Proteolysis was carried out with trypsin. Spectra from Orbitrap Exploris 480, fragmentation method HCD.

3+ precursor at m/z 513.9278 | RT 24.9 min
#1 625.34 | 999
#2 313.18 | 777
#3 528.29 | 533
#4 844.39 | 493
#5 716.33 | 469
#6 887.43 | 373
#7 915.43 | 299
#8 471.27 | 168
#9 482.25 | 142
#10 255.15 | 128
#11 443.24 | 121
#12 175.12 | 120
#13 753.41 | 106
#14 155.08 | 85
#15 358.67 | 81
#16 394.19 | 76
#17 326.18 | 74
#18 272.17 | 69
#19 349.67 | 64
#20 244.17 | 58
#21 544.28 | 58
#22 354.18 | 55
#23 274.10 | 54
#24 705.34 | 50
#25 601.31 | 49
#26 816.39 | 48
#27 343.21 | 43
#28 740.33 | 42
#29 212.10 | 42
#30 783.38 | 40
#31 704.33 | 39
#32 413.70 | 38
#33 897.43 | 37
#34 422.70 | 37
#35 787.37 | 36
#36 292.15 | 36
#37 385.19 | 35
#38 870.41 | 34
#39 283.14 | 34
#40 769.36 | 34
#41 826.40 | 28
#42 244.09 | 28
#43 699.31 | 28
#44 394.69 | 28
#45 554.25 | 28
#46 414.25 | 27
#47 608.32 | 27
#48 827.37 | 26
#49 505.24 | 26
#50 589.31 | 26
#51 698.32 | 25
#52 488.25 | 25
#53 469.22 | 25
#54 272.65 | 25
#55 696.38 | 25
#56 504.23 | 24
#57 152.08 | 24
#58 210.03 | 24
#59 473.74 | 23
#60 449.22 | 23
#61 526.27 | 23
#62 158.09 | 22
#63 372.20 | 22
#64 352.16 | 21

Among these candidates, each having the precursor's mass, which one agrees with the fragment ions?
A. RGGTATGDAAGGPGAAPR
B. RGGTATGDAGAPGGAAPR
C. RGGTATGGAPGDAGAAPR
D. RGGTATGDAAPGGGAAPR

B, peptide RGGTATGDAGAPGGAAPR. b and y ions matched in the spectrum: 18 for A, 22 for B, 11 for C and 16 for D.

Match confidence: 99%
Fragment ions:
y1: 175.12
y2: 272.17
y3: 343.21
y4: 414.25
y5: 471.27
y6: 528.29
y7: 625.34
y7^2: 313.18
y8: 696.38
y9: 753.41
b4: 372.20
b5: 443.24
b6: 544.28
b6^2: 272.65
b7: 601.31
b8: 716.33
b8^2: 358.67
b9: 787.37
b9^2: 394.19
b10: 844.39
b10^2: 422.70
b11: 915.43
y1-17: 158.09
y2-17: 255.15
y3-17: 326.18
y7-17: 608.32
b6-18: 526.27
b7-18^2: 292.15
b8-18: 698.32
b8-17: 699.31
b8-18^2: 349.67
b9-18: 769.36
b9-18^2: 385.19
b10-17: 827.37
b10-18^2: 413.70
a11: 887.43
internal-PG: 155.08
internal-PGG: 212.10
internal-GDA: 244.09
internal-TGD: 274.10
internal-GAPG: 283.14
internal-PGGAA: 354.18